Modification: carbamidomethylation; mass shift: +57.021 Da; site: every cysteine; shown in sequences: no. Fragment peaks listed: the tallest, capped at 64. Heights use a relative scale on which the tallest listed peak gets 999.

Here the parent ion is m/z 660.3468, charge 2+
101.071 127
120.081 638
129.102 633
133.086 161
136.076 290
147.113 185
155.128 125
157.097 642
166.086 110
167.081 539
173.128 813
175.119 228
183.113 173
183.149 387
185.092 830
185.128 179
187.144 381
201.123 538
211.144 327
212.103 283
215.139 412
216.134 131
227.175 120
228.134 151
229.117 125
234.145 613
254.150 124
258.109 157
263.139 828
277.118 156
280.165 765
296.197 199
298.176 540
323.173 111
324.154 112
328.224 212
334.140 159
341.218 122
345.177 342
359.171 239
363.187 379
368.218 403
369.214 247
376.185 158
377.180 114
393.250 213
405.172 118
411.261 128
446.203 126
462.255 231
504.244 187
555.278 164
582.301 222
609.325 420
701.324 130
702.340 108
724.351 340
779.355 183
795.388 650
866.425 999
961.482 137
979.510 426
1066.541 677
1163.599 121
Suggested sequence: [+43.0058]-LPSLAADFVESK
Est. probability: 99%
Also possible: none
Mods: carbamylation on the N-terminus
Chemical formula: C59H94N14O20
Precursor mass error: +1.6 ppm
Matched intensity: 50%
Bonds covered: 11 of 11
Protein's organism: Homo sapiens
Neutral mass: 1318.679 Da
Order not shown by the fragments: none
Fragment matches:
866.425 y8
280.165 int(PSL-H2O)
1066.541 y10
795.388 y7
157.097 b1
120.081 imm. F
129.102 a1
234.145 y2
298.176 int(PSL)
979.510 y9
609.325 y5
363.187 y3
345.177 y3-H2O
724.351 y6
369.214 int(PSLA)
462.255 y4
582.301 y11^2
147.113 y1
555.278 int(PSLAAD)
334.140 int(ADF)
376.185 int(FVE)
258.109 int(AAD)
216.134 y2-H2O
254.150 b2
1163.599 y11
323.173 b3-H2O

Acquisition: The sample originates from Homo sapiens. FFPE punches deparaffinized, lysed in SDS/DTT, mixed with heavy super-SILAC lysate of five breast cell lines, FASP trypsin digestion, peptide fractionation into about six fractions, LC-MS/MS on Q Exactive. Sample conditions: material: breast tumour tissue (FFPE) spiked with super-SILAC mix. Fragmentation mode: HCD.